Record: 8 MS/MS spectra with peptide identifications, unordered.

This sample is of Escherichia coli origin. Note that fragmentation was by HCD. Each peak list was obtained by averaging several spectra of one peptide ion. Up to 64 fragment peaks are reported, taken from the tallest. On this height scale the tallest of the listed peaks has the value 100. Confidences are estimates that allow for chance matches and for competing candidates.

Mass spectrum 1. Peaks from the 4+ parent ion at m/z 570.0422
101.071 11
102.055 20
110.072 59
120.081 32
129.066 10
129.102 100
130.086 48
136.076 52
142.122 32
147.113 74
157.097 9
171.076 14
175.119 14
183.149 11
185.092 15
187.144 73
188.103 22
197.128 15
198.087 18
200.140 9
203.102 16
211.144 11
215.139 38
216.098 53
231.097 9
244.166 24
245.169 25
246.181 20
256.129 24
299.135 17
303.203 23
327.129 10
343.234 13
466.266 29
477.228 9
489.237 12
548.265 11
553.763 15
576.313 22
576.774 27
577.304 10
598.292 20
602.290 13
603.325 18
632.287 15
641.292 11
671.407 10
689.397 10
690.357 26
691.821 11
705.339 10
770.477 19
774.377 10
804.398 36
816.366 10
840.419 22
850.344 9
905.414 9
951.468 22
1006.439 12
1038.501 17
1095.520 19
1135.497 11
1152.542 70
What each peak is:
129.10 → y1-H2O
147.11 → y1
110.07 → H immonium
130.09 → y1-NH3
840.42 → b7
102.06 → E immonium
598.29 → b5
553.76 → b9^2
602.29 → b10^2
489.24 → b8^2
101.07 → Q immonium
705.34 → y6
816.37 → y7-NH3
477.23 → y4
Suggested sequence: RPTQDLEHEPIKQLDNSEK
Confidence in the match: 0.90
Theoretical neutral mass: 2276.1397 Da

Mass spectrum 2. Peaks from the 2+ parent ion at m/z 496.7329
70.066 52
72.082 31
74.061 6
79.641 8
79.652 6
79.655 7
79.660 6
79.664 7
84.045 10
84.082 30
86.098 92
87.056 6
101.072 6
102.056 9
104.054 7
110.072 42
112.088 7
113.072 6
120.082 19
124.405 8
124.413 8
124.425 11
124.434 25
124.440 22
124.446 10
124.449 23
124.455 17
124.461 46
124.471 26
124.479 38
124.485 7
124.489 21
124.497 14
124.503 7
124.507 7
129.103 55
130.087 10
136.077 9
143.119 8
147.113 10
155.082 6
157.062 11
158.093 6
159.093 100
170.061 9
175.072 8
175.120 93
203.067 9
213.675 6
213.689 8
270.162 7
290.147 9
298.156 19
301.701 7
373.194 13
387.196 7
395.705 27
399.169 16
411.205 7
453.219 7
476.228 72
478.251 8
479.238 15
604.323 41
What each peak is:
159.09 → W immonium
175.12 → y1
476.23 → y3
604.32 → y4
84.08 → K-NH3 immonium
395.71 → y5^2
290.15 → y2
203.07 → b2
175.07 → a2
112.09 → R-NH3 immonium
387.20 → y5-NH3^2
453.22 → y6^2
158.09 → y1-NH3
Suggested sequence: SDWKWDR
Confidence in the match: 0.99
Theoretical neutral mass: 991.4512 Da | Source protein: tRNA U34 carboxymethyltransferase (cmoB, P76291) | Position in protein: 107-113 | Species: Escherichia coli

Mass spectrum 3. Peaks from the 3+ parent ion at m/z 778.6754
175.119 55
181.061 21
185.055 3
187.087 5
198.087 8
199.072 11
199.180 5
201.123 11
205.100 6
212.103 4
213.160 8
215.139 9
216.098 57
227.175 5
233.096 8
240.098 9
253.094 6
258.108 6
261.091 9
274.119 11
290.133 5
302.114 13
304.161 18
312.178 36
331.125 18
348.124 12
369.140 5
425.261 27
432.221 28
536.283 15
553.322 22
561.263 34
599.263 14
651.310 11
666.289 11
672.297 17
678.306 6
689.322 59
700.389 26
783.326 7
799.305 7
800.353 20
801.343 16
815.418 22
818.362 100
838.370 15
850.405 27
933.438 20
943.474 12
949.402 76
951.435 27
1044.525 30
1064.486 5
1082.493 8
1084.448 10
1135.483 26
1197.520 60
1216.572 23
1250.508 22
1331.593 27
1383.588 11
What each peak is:
216.10 → b2
175.12 → y1
312.18 → y2
1044.53 → y8
425.26 → y3
1331.59 → y11
700.39 → y5
1216.57 → y10
815.42 → y6
553.32 → y4
943.47 → y7
199.07 → b2-NH3
198.09 → b2-H2O
Suggested sequence: SQTN[+0.9840]DLDDLDGDTQDFQIHR
Confidence in the match: 0.99
Theoretical neutral mass: 2333.0044 Da | Source protein: Type I restriction enzyme EcoKI methylase subunit (hsdM, P08957) | Position in protein: 191-210 | Species: Escherichia coli

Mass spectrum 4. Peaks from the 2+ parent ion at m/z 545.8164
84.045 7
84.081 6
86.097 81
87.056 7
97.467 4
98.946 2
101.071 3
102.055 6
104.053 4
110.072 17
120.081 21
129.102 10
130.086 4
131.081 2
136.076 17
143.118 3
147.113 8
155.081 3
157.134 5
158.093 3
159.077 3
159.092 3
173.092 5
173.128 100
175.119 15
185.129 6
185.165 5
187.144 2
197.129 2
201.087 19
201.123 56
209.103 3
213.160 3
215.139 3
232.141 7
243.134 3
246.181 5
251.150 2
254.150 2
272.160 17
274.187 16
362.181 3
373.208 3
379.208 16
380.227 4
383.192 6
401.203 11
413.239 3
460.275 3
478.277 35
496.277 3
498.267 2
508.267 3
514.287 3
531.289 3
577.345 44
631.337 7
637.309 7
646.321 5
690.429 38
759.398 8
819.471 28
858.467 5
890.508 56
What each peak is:
173.13 → a2
86.10 → L/I immonium
890.51 → y8
201.12 → b2
577.35 → y5
690.43 → y6
478.28 → y4
819.47 → y7
120.08 → F immonium
201.09 → AE internal
272.16 → b3
379.21 → y3
175.12 → y1
401.20 → b4
232.14 → y2
84.05 → E-H2O immonium
185.13 → LA internal
102.06 → E immonium
383.19 → b4-H2O
157.13 → LA-CO internal
173.09 → AE-CO internal
185.17 → LV-CO internal
215.14 → EL-CO internal
243.13 → EL internal
213.16 → LV internal
158.09 → y1-NH3
514.29 → b5
413.24 → AELV internal
496.28 → b5-H2O
373.21 → a4
362.18 → y3-NH3
254.15 → b3-H2O
Suggested sequence: SLAELVVFGR
Confidence in the match: 0.99
Theoretical neutral mass: 1089.6182 Da | Source protein: Fumarate reductase flavoprotein subunit (frdA, P00363) | Position in protein: 396-405 | Species: Escherichia coli

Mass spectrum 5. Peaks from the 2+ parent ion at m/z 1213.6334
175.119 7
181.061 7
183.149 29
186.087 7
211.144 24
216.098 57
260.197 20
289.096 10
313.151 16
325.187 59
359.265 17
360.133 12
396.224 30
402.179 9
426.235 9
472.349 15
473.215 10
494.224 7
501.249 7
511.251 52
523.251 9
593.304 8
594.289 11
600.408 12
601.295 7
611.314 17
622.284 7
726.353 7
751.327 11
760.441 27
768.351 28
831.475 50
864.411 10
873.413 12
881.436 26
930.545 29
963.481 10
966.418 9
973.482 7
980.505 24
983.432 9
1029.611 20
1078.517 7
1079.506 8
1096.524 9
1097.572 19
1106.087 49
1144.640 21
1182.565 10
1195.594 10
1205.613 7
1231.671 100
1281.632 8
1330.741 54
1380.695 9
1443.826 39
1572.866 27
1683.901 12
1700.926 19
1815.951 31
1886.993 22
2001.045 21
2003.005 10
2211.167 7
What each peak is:
1231.67 → y11
325.19 → PLN internal
216.10 → b2
1330.74 → y12
511.25 → PLNAD internal
831.48 → y7
1106.09 → y20^2
1443.83 → y13
1815.95 → y16
396.22 → PLNA internal
930.55 → y8
183.15 → PL-CO internal
1572.87 → y14
760.44 → y6
211.14 → PL internal
1886.99 → y17
1144.64 → y10
2001.05 → y18
1029.61 → y9
260.20 → y2
1700.93 → y15
1097.57 → y20-NH3^2
359.27 → y3
611.31 → b6
313.15 → b3
472.35 → y4
600.41 → y5
1683.90 → y15-NH3
360.13 → AC[+57.0215]Q internal
594.29 → b6-NH3
473.22 → AC[+57.0215]QL internal
289.10 → C[+57.0215]Q internal
1195.59 → b11
402.18 → C[+57.0215]QL internal
426.24 → b4
1096.52 → b10
966.42 → b9-NH3
523.25 → b5-NH3
593.30 → b6-H2O
1079.51 → b10-NH3
2211.17 → y20
501.25 → C[+57.0215]QLV internal
186.09 → NA internal
1078.52 → b10-H2O
Suggested sequence: SQPLNADQELVSDVVAC[+57.0215]QLVIK
Confidence in the match: 0.99
Theoretical neutral mass: 2425.2523 Da | Source protein: Uncharacterized protein YecJ (yecJ, P0AD10) | Position in protein: 2-23 | Species: Escherichia coli

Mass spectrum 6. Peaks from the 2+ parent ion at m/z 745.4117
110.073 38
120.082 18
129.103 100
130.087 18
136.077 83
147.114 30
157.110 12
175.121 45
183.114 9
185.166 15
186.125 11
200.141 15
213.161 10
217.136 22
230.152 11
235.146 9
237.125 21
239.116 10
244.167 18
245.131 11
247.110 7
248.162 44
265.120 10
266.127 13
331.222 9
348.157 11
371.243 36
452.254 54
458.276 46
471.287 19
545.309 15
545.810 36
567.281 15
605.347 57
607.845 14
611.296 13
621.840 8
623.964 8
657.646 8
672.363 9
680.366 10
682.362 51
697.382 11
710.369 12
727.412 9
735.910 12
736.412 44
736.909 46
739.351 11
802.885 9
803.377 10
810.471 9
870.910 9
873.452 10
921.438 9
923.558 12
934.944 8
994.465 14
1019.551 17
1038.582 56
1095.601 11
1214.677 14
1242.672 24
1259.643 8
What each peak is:
129.10 → y1-H2O
1038.58 → b8
452.25 → y4
736.91 → prec-NH3^2
736.41 → prec-H2O^2
248.16 → y2
147.11 → y1
1242.67 → b10
471.29 → b3
120.08 → F immonium
130.09 → y1-NH3
1019.55 → y9
567.28 → y5
1214.68 → a10
923.56 → b7
697.38 → b5
230.15 → y2-H2O
1095.60 → b9
680.37 → y6
810.47 → b6
672.36 → b11^2
621.84 → b10^2
Suggested sequence: RWKPEILDGFTK
Confidence in the match: 0.99
Theoretical neutral mass: 1488.8089 Da | Source protein: Oligoribonuclease (orn, P0A784) | Position in protein: 143-154 | Species: Escherichia coli

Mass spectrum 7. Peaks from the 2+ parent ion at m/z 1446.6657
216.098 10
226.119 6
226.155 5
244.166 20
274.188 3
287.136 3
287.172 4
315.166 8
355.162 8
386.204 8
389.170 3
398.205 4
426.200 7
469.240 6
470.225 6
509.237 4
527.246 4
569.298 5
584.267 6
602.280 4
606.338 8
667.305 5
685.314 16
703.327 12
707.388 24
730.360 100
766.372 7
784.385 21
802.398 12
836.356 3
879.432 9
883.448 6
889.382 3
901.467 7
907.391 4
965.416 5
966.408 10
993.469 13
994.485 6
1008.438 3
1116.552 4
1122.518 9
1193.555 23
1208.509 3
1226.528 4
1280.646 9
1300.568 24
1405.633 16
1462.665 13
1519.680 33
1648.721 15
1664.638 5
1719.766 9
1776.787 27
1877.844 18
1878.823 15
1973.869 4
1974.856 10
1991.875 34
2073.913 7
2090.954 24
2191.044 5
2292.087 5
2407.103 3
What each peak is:
1991.88 → y20
1519.68 → y15
1776.79 → y18
707.39 → y6
2090.95 → y21
1193.56 → y11
784.39 → b9-H2O
1877.84 → y19
1405.63 → y13
685.31 → b8-H2O
1648.72 → y16
1878.82 → y19 M+1
993.47 → y9
1462.67 → y14
703.33 → b8
802.40 → b9
1974.86 → y20-NH3
216.10 → b3
1122.52 → y10
879.43 → y8
1719.77 → y17
606.34 → y5
315.17 → b4
386.20 → b5
2073.91 → y21-NH3
901.47 → b10
883.45 → b10-H2O
994.49 → y9 M+1
584.27 → b7-H2O
469.24 → b6-H2O
602.28 → b7
287.17 → a4
1973.87 → y20-H2O
1116.55 → b12
389.17 → ATDT internal
274.19 → y2
287.14 → TGQ internal
Suggested sequence: SGAVATDTVVNTGAEGGPDAENGDTGQFVR
Confidence in the match: 0.99
Theoretical neutral mass: 2891.3169 Da

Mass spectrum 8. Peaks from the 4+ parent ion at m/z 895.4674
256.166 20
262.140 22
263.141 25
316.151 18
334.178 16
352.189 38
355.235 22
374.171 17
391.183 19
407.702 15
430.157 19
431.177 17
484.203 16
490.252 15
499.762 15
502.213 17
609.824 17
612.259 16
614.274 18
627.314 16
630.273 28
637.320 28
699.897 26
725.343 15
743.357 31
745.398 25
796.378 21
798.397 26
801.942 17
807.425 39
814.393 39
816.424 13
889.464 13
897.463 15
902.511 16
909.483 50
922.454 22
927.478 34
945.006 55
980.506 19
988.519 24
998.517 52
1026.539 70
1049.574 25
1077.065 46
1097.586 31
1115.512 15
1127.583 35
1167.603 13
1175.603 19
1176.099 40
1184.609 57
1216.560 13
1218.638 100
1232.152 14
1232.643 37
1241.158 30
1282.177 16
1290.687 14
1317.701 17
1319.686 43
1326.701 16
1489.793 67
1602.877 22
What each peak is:
1218.64 → y11
1026.54 → y19^2
1489.79 → y14
945.01 → y18^2
998.52 → b10
909.48 → y17^2
1077.07 → y20^2
1319.69 → y12
1176.10 → y22-H2O^2
807.43 → y7
814.39 → b8
1232.64 → y23-H2O^2
1127.58 → y21^2
927.48 → b9
1097.59 → b11
743.36 → b7
630.27 → b6
637.32 → y5
745.40 → y14^2
922.45 → y8
355.24 → ALAV internal
1602.88 → y15
262.14 → y2
796.38 → b8-H2O
256.17 → ALA internal
430.16 → DDAQ internal
980.51 → b10-H2O
391.18 → y3
316.15 → b3
801.94 → y15^2
502.21 → b5
431.18 → b4
609.82 → y11^2
1326.70 → y25^2
484.20 → b5-H2O
612.26 → b6-H2O
1282.18 → y24-H2O^2
490.25 → y4
725.34 → b7-H2O
Suggested sequence: SLDDAQIALAVIN[+0.9840]TTYASQIGLTPAKDGIFVEDK
Confidence in the match: 0.99
Theoretical neutral mass: 3577.8403 Da | Source protein: D-methionine-binding lipoprotein MetQ (metQ, P28635) | Position in protein: 190-223 | Species: Escherichia coli